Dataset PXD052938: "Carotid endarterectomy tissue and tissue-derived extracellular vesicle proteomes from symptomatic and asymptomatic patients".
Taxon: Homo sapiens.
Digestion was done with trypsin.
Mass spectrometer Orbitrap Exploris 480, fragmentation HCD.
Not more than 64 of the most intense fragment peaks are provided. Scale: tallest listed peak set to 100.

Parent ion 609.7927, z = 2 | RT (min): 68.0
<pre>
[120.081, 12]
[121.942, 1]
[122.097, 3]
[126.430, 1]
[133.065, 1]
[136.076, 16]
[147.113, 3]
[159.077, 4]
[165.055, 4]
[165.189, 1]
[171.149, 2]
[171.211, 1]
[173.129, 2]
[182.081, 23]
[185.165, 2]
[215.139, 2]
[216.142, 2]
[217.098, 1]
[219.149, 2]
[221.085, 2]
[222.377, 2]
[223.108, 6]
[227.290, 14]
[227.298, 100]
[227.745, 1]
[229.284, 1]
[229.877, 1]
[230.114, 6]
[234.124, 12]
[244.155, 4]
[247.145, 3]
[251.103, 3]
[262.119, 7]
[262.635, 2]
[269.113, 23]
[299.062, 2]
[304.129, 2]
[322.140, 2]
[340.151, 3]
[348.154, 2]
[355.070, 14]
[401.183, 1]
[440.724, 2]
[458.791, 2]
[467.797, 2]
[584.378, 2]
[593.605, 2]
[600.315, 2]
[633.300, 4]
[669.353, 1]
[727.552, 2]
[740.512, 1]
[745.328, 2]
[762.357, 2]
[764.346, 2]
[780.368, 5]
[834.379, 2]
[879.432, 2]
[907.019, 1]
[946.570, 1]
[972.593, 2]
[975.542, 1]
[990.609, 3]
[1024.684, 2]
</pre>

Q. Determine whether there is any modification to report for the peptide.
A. No, none.

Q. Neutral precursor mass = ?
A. Evaluating 2 × (m/z − 1.00728) gives 1217.571 Da.

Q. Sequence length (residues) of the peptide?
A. Length: 11 residues.

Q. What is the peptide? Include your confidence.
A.
  NFGSVQFVASY (firm, 99%)

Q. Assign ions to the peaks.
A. 120.081 is imm(F), 136.076 is imm(Y), 182.081 is y1+, 234.124 is a2+, 251.103 is y2-H2O+, 262.119 is b2+, 269.113 is y2+, 322.140 is y3-H2O+, 340.151 is y3+, 633.300 is b6+, 762.357 is b7-H2O+, 780.368 is b7+, 879.432 is b8+

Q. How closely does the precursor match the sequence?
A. theoretical_mz=609.7931; error=-0.7 ppm.

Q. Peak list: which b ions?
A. b2, b6, b7 and b8.

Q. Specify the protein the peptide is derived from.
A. Lactadherin (MFGE8, Q08431), residues 309 to 319.